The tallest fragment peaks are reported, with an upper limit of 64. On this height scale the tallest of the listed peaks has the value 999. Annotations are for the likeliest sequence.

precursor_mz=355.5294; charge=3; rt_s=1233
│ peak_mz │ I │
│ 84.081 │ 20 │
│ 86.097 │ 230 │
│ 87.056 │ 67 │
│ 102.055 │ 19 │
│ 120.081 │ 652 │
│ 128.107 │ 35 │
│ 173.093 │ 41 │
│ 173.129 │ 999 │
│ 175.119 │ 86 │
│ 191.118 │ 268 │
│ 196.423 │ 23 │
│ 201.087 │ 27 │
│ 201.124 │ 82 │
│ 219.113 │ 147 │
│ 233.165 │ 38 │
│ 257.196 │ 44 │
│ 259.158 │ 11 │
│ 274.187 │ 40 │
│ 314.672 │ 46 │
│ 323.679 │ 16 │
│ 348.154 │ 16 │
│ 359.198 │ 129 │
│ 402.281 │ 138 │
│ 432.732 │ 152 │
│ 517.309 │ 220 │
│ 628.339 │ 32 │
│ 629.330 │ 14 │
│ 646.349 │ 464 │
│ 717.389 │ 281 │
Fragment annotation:
y1: 175.119
y2: 274.187
y3: 402.281
y4: 517.309
y4++: 259.158
y5: 646.349
y5++: 323.679
y6: 717.389
y6++: 359.198
y7++: 432.732
b2: 201.124
y5-H2O: 628.339
y5-NH3: 629.330
y5-H2O++: 314.672
a2: 173.129
internal-AE-CO: 173.093
internal-FA-CO: 191.118
internal-AE: 201.087
internal-FA: 219.113
internal-FAE: 348.154
imm. K-NH3: 84.081
imm. L/I: 86.097
imm. E: 102.055
imm. F: 120.081
Candidate: SLFAEDKVR
How sure: 0.99
Mods: none; Formula: C47H77N13O15; Mass error: +0.2 ppm; Intensity explained: 95%; Bonds covered: 7 of 8; Source protein: PH domain-containing protein (SMACR_01261, A0A8S8ZXG5); Protein's organism: Sordaria macrospora; Precursor neutral mass: 1063.566 Da; Stretches of unproven order: S1-L2

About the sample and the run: Material from Sordaria macrospora was analysed. Digestion enzyme: trypsin.